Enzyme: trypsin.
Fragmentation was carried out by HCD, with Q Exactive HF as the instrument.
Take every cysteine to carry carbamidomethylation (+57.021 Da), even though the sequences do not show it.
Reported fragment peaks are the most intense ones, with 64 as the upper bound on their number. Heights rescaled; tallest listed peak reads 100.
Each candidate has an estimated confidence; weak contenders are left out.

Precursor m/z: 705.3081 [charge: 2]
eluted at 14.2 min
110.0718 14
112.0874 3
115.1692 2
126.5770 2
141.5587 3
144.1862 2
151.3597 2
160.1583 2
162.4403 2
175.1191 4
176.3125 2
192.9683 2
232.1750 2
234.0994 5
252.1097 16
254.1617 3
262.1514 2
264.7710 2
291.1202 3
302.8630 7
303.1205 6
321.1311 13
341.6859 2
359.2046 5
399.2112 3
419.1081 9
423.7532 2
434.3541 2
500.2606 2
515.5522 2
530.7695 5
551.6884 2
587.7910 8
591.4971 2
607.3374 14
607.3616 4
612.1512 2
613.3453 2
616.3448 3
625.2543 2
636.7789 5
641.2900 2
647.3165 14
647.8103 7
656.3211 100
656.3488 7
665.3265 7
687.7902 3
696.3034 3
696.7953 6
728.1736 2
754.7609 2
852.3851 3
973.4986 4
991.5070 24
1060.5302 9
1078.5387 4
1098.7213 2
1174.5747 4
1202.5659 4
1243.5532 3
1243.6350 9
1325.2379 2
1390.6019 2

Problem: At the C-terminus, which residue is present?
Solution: It is arginine (R).

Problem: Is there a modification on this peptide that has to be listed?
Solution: Yes. The peptide carries the following: phosphorylation on S3.

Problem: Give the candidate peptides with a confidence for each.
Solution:
#1 HNS(+79.97)PSGHLTHSR (0.99)

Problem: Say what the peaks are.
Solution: 175.1191 y1, 262.1514 y2, 399.2112 y3, 500.2606 y4, 613.3453 y5, 991.5070 y9, 636.7789 y11^2+, 252.1097 b2, 419.1081 b3, 973.4986 y9-H2O, 1060.5302 y10-H3PO4, 530.7695 y10-H3PO4^2+, 1174.5747 y11-H3PO4, 587.7910 y11-H3PO4^2+, 234.0994 b2-H2O, 321.1311 b3-H3PO4, 656.3211 precursor-H3PO4^2+, 696.3034 precursor-H2O^2+, 696.7953 precursor-NH3^2+, 110.0718 immonium H, 112.0874 immonium R-NH3